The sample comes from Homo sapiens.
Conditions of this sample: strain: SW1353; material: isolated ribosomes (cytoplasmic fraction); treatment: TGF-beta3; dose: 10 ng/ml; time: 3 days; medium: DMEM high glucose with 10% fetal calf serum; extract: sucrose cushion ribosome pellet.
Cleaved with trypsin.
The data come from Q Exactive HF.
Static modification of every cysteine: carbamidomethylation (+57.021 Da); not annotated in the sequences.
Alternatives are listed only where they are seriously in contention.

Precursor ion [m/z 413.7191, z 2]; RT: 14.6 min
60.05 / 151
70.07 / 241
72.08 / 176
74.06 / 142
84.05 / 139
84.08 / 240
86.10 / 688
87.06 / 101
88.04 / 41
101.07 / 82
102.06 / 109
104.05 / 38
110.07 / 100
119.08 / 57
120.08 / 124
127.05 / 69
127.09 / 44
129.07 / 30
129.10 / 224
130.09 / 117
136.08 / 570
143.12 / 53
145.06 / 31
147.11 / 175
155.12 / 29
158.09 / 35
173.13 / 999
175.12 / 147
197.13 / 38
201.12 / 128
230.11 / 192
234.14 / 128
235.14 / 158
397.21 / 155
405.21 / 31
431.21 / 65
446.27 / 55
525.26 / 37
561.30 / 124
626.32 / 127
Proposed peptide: SLTQYSK, confident
PTMs: none
Formula: C36H59N9O13
Mass error: +0.5 ppm
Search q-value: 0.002
Protein match: Glycogenin-1 (GYG1, P46976)
Location: 91-97
Taxon: Homo sapiens
Measured neutral mass: 825.424 Da
Specificity: one end was not made by the enzyme
Fragment matches: 60.05: a1 | 74.06: Imm-T | 84.05: Imm-Q-NH3 | 84.08: Imm-K-NH3 | 86.10: Imm-L/I | 101.07: Imm-Q | 129.10: y1-H2O | 130.09: y1-NH3 | 136.08: Imm-Y | 147.11: y1 | 173.13: a2 | 201.12: b2 | 230.11: int TQ | 234.14: y2 | 397.21: y3 | 405.21: precursor-NH3++ | 525.26: y4 | 626.32: y5